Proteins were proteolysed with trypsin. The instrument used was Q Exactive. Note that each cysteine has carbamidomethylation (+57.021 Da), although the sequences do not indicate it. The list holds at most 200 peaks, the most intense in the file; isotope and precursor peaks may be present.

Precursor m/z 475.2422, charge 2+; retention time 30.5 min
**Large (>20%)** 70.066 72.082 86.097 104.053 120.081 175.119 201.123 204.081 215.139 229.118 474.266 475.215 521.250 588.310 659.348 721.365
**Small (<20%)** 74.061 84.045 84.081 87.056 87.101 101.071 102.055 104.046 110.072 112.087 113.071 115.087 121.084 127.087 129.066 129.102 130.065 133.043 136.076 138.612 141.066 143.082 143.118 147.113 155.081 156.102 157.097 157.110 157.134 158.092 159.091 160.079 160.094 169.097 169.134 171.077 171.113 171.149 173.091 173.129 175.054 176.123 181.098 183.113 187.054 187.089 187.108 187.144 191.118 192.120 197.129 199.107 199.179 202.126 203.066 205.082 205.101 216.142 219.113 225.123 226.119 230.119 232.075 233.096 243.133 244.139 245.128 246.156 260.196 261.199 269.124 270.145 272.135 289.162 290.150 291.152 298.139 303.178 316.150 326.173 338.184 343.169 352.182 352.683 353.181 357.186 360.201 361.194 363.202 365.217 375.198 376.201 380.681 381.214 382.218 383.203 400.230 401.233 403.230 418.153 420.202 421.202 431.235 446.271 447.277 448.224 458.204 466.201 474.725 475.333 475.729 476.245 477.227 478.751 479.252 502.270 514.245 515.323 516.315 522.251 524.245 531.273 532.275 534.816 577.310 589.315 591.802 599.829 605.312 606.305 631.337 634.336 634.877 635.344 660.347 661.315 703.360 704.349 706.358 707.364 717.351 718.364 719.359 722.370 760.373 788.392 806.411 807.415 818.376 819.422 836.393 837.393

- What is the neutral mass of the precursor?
  A neutral mass of 948.470 Da follows from (m/z − 1.00728) × 2.

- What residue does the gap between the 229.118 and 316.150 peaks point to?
  Gap of 87.032 observed, consistent with residue mass 87.032 for serine (S).

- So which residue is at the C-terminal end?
  R = arginine.

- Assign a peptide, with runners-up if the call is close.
  LDSLTMGGR
ID confidence: 0.99

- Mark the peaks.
  175.119 [y1 +R]; 289.162 [y3 +GG]; 420.202 [y4 +M]; 521.250 [y5 +T]; 634.336 [y6 +L]; 721.365 [y7 +S]; 836.393 [y8 +D]; 229.118 [b2 +LD]; 316.150 [b3 +S]; 157.110 [y1-H2O]; 158.092 [y1-NH3]; 272.135 [y3-NH3]; 703.360 [y7-H2O]; 352.182 [y7-H2O 2+]; 818.376 [y8-H2O]; 298.139 [b3-H2O]; 201.123 [a2]; 74.061 [T immonium]; 86.097 [L/I immonium]; 104.053 [M immonium]; 112.087 [R-NH3 immonium]; 87.101 [L/I immonium isotope]; 176.123 [y1 isotope]; 202.126 [a2 isotope]; 230.119 [b2 isotope]; 352.683 [y7-H2O 2+ isotope]; 421.202 [y4 isotope]; 522.251 [y5 isotope]; 635.344 [y6 isotope]; 722.370 [y7 isotope]; 837.393 [y8 isotope]
Likely co-fragmented peptide: MTSDLIDR, 2+, precursor 475.73. Ions: 233.096 [b2]; 403.230 [y3]; 516.315 [y4]; 631.337 [y5]; 819.422 [y7]